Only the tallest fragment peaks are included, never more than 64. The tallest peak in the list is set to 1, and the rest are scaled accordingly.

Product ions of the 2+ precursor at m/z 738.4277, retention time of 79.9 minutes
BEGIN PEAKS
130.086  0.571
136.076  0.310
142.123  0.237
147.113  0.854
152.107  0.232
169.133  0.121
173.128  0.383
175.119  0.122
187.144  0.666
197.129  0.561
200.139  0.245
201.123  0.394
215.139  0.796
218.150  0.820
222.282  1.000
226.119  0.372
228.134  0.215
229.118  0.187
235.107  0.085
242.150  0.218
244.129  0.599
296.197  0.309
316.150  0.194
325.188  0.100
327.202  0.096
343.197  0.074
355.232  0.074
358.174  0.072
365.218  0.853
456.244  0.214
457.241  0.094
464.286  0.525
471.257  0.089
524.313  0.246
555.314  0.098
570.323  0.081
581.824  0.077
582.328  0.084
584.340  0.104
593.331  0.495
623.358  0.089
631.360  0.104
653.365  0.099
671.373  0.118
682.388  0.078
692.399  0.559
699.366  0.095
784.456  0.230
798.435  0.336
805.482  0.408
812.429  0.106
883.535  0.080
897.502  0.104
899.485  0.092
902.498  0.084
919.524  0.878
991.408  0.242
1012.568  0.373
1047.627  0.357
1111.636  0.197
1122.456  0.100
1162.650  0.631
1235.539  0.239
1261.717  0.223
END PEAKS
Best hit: LTVDKNLVEVFAK
Confidence in the match: 99%
Competing matches: n/a
Chemical formula: C68H114N16O20 | Theoretical neutral mass: 1474.8395 Da | Matched intensity: 73% | Bond coverage: 11 of 12 | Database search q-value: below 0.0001 | From protein: Plasma membrane ATPase (KK1_002283, A0A151SMQ0) | Organism: Cajanus cajan
What each peak is: y1-NH3 130.086 | y1 147.113 | a2 187.144 | b2-H2O 197.129 | y2-H2O 200.139 | y2-NH3 201.123 | b2 215.139 | y2 218.150 | int(NL) 228.134 | int(VE) 229.118 | int(DK) 244.129 | b3-H2O 296.197 | int(TVD) 316.150 | int(NLV) 327.202 | int(VDK) 343.197 | int(DKN) 358.174 | y3 365.218 | int(NLVE) 456.244 | int(VDKN) 457.241 | y4 464.286 | int(DKNL) 471.257 | y9(2+) 524.313 | y10(2+) 581.824 | y10(2+) iso1 582.328 | y5 593.331 | y11(2+) 631.360 | b6-H2O 653.365 | b6 671.373 | y6 692.399 | b7 784.456 | y7 805.482 | y8-NH3 902.498 | y8 919.524 | b9 1012.568 | y9 1047.627 | b10 1111.636 | y10 1162.650 | y11 1261.717

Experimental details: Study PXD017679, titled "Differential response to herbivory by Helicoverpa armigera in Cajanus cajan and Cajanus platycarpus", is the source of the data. The sample comes from Cajanus cajan. Sample conditions: material: leaf. Proteins were proteolysed with trypsin. Measured on Q Exactive HF.